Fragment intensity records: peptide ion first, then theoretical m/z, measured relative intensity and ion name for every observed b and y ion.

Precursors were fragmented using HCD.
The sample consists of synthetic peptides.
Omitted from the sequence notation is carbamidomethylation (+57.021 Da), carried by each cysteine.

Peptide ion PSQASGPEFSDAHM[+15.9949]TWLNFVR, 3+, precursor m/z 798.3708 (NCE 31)
1. 175.119, 48 y1
2. 185.092, 49 b2
3. 274.187, 14 y2
4. 313.151, 85 b3
5. 384.188, 61 b4
6. 421.256, 21 y3
7. 471.220, 19 b5
8. 528.241, 5 b6
9. 535.299, 48 y4
10. 610.306, 31 y9++
11. 645.824, 26 y10++
12. 648.383, 53 y5
13. 656.284, 17 b13++
14. 703.338, 4 y11++
15. 746.854, 21 y12++
16. 754.337, 5 b8
17. 820.388, 26 y13++
18. 834.462, 60 y6
19. 884.909, 5 y14++
20. 933.436, 58 y15++
21. 935.510, 100 y7
22. 961.946, 98 y16++
23. 1005.462, 81 y17++
24. 1040.981, 58 y18++
25. 1082.545, 51 y8
26. 1103.464, 7 b11
27. 1105.010, 7 y19++
28. 1148.526, 25 y20++
29. 1219.604, 28 y9
30. 1290.641, 23 y10
31. 1405.668, 13 y11
32. 1492.700, 21 y12
33. 1639.769, 12 y13

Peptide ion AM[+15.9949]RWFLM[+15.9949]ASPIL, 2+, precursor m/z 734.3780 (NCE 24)
1. 132.102, 2 y1
2. 219.080, 2 b2
3. 245.186, 3 y2
4. 342.239, 84 y3
5. 375.181, 2 b3
6. 429.271, 13 y4
7. 484.728, 4 b7++
8. 500.308, 3 y5
9. 520.246, 7 b8++
10. 561.260, 3 b4
11. 563.762, 29 b9++
12. 612.289, 26 b10++
13. 647.343, 4 y6
14. 668.831, 34 b11++
15. 708.329, 6 b5
16. 760.427, 2 y7
17. 821.413, 10 b6
18. 968.448, 10 b7
19. 1039.485, 15 b8
20. 1126.517, 100 b9
21. 1249.676, 2 y10
22. 1336.654, 2 b11

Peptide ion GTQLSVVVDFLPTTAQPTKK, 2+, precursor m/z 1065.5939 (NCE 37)
1. 147.113, 14 y1
2. 275.208, 16 y2
3. 287.135, 30 b3
4. 400.219, 10 b4
5. 473.308, 100 y4
6. 586.320, 9 b6
7. 601.367, 10 y5
8. 773.452, 16 y7
9. 971.552, 98 y9
10. 1084.636, 18 y10
11. 1231.704, 19 y11
12. 1346.731, 34 y12
13. 1445.800, 33 y13
14. 1544.868, 35 y14

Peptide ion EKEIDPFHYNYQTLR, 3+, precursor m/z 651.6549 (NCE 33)
1. 175.119, 17 y1
2. 258.145, 9 b2
3. 288.203, 4 y2
4. 387.187, 19 b3
5. 389.251, 11 y3
6. 498.743, 1 b8++
7. 500.271, 4 b4
8. 517.309, 12 y4
9. 547.773, 76 y8++
10. 580.275, 1 b9++
11. 615.298, 7 b5
12. 621.307, 13 y9++
13. 669.833, 100 y10++
14. 680.373, 19 y5
15. 712.351, 1 b6
16. 718.828, 6 b11++
17. 727.347, 27 y11++
18. 783.889, 13 y12++
19. 794.416, 50 y6
20. 848.410, 23 y13++
21. 859.420, 3 b7
22. 912.457, 1 y14++
23. 957.479, 68 y7
24. 996.479, 1 b8
25. 1094.538, 24 y8
26. 1241.606, 5 y9
27. 1338.659, 5 y10
28. 1453.686, 1 y11

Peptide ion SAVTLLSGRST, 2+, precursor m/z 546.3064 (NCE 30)
1. 120.066, 4 y1
2. 159.076, 21 b2
3. 207.098, 2 y2
4. 258.145, 20 b3
5. 359.193, 19 b4
6. 363.199, 2 y3
7. 367.214, 2 y7++
8. 417.738, 2 y8++
9. 420.220, 45 y4
10. 467.272, 1 y9++
11. 472.277, 14 b5
12. 507.252, 100 y5
13. 585.361, 6 b6
14. 620.336, 87 y6
15. 672.393, 3 b7
16. 733.420, 36 y7
17. 834.468, 57 y8
18. 885.515, 2 b9
19. 933.536, 7 y9
20. 972.547, 1 b10

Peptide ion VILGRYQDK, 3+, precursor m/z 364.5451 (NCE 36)
1. 147.113, 100 y1
2. 213.160, 21 b2
3. 262.140, 50 y2
4. 270.187, 4 b5++
5. 440.238, 18 y7++
6. 473.261, 15 b8++
7. 553.262, 15 y4
8. 709.363, 6 y5
9. 766.384, 72 y6
10. 879.468, 31 y7

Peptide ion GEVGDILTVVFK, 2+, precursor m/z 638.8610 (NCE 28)
1. 147.113, 6 y1
2. 187.071, 64 b2
3. 286.140, 20 b3
4. 294.181, 17 y2
5. 343.161, 6 b4
6. 393.250, 15 y3
7. 410.271, 1 y7++
8. 458.188, 8 b5
9. 467.784, 1 y8++
10. 492.318, 10 y4
11. 545.829, 19 y10++
12. 571.272, 9 b6
13. 593.366, 26 y5
14. 610.350, 1 y11++
15. 684.356, 3 b7
16. 706.450, 54 y6
17. 785.404, 1 b8
18. 819.534, 23 y7
19. 884.472, 1 b9
20. 934.561, 24 y8
21. 983.541, 1 b10
22. 991.582, 100 y9
23. 1090.651, 27 y10
24. 1130.609, 1 b11

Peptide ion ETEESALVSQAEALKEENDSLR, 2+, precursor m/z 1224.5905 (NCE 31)
1. 175.119, 18 y1
2. 231.098, 11 b2
3. 288.203, 4 y2
4. 360.140, 18 b3
5. 375.235, 50 y3
6. 489.183, 12 b4
7. 490.262, 7 y4
8. 604.305, 18 y5
9. 647.252, 29 b6
10. 733.348, 33 y6
11. 760.336, 35 b7
12. 795.392, 23 y14++
13. 844.926, 10 y15++
14. 859.404, 16 b8
15. 862.390, 40 y7
16. 901.468, 22 y16++
17. 936.987, 8 y17++
18. 946.436, 4 b9
19. 980.503, 10 y18++
20. 990.485, 44 y8
21. 1045.024, 8 y19++
22. 1103.569, 29 y9
23. 1109.545, 9 y20++
24. 1160.069, 4 y21++
25. 1174.606, 40 y10
26. 1303.649, 32 y11
27. 1374.686, 48 y12
28. 1502.745, 19 y13
29. 1589.777, 100 y14
30. 1688.845, 40 y15
31. 1801.929, 12 y16
32. 1872.966, 4 y17